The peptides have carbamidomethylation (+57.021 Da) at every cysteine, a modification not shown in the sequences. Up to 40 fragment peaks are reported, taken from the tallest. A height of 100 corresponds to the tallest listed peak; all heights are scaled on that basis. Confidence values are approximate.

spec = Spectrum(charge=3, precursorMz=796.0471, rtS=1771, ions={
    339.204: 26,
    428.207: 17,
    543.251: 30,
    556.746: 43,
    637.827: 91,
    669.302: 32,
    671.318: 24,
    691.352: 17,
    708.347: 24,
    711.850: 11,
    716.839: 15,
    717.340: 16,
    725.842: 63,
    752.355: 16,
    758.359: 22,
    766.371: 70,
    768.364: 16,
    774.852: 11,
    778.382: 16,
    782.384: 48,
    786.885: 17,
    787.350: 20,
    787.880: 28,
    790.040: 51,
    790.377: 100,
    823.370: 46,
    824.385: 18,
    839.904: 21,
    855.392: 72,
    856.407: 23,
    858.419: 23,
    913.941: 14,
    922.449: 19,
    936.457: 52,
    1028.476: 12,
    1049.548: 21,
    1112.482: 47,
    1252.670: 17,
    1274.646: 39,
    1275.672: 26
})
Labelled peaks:
mz,ion
339.204,int. PQL
428.207,b8++
543.251,b5
556.746,b10++
637.827,y11++
669.302,b12++
671.318,b6
708.347,y6
716.839,b13-H2O++
717.340,b13-NH3++
725.842,b13++
766.371,y13++
768.364,b7
782.384,b14++
790.040,prec-H2O+++
790.377,prec-NH3+++
823.370,y7
839.904,b15++
855.392,b8
858.419,y15++
913.941,y16-NH3++
922.449,y16++
936.457,y8
1028.476,y18++
1049.548,y9
1112.482,b10
1274.646,y11
Proposed sequence: SSRPDQPSPCPQLLDSQSHHL
Estimated confidence: almost certain
Elemental formula: C99H156N32O35S
Mass error: +2.6 ppm
Share of listed intensity explained: 81%
Observed mass: 2385.119 Da

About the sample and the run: Experimental condition: run type: standard. Spectra were acquired by HCD fragmentation. Material: synthetic peptides.